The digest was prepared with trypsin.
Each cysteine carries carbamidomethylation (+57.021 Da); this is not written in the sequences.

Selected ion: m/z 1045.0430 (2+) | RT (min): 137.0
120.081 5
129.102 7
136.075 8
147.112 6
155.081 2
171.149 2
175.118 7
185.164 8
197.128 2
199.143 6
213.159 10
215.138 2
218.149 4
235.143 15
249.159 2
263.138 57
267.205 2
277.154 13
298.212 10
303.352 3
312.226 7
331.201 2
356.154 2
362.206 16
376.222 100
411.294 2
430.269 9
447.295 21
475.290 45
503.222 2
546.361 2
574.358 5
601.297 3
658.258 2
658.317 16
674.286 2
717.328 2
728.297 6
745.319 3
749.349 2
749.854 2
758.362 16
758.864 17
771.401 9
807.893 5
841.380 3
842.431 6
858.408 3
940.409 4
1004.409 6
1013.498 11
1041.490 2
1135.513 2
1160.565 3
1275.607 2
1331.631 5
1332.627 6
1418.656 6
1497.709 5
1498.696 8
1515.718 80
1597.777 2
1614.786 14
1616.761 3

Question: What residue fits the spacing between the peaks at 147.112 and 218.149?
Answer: For a gap of 71.037, the match is alanine (A), with residue mass 71.037.

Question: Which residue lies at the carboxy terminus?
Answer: The residue is lysine (K).

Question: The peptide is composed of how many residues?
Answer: The peptide has 20 residues.

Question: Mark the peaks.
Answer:
120.081,immonium F
129.102,y1-H2O
136.075,immonium Y
147.112,y1
171.149,int(VV-CO)
185.164,int(LV-CO)
197.128,int(VP)
199.143,int(VV)
213.159,int(LV)
218.149,y2
235.143,a2
249.159,int(YL-CO)
263.138,b2
277.154,int(YL)
312.226,int(LVV)
356.154,int(PSGN)
376.222,b3
447.295,a4
475.290,b4
503.222,int(PSGNF)
546.361,a5
574.358,b5
601.297,y5
658.317,y6
749.349,y15-H2O²⁺
749.854,y15-NH3²⁺
758.362,y15²⁺
758.864,y15²⁺+i
771.401,y7
807.893,y16²⁺
842.431,y8
1013.498,y10
1160.565,y11
1331.631,y13
1332.627,y13+i
1418.656,y14
1497.709,y15-H2O
1498.696,y15-NH3
1515.718,y15
1614.786,y16

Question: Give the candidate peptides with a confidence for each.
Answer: VYLVVPSGNFGNALGGYYAK
Posterior probability: 0.99

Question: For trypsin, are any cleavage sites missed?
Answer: None were missed.